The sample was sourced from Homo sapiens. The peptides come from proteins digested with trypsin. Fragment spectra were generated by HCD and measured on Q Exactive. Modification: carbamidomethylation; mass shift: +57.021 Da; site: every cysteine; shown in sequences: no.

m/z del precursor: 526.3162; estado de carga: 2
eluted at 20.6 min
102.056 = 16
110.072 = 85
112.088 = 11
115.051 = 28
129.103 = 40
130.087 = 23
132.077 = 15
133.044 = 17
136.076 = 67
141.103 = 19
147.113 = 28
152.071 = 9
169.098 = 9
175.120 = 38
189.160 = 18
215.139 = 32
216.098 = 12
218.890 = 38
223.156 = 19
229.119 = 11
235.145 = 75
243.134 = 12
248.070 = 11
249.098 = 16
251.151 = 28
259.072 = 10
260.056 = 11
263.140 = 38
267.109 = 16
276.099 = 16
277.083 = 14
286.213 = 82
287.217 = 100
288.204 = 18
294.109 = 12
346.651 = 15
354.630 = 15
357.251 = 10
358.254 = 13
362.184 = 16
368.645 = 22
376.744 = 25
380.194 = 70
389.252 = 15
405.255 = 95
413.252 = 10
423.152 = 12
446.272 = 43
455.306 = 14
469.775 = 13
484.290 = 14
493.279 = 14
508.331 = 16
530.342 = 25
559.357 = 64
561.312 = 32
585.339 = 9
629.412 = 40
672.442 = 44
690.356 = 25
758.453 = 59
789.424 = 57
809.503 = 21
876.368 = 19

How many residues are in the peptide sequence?
It contains 8 residues.

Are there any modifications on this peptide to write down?
Yes; a diglycine remnant of ubiquitin on K7.

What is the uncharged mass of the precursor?
By the relation M = (m/z − 1.00728) × 2, M is 1050.618 Da.

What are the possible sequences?
IEHLIGK(gg)K, probability 0.99

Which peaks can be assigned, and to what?
mz,ion
405.255,y6 2+
110.072,immonium H
380.194,b3
559.357,y4
672.442,y5
446.272,y3
129.103,y1-H2O
215.139,a2
147.113,y1
130.087,y1-NH3
809.503,y6
362.184,b3-H2O
102.056,immonium E
389.252,y2
493.279,b4
469.775,y7 2+
243.134,b2
413.252,int. IGK(gg)

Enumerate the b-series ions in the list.
b2, b3 and b4.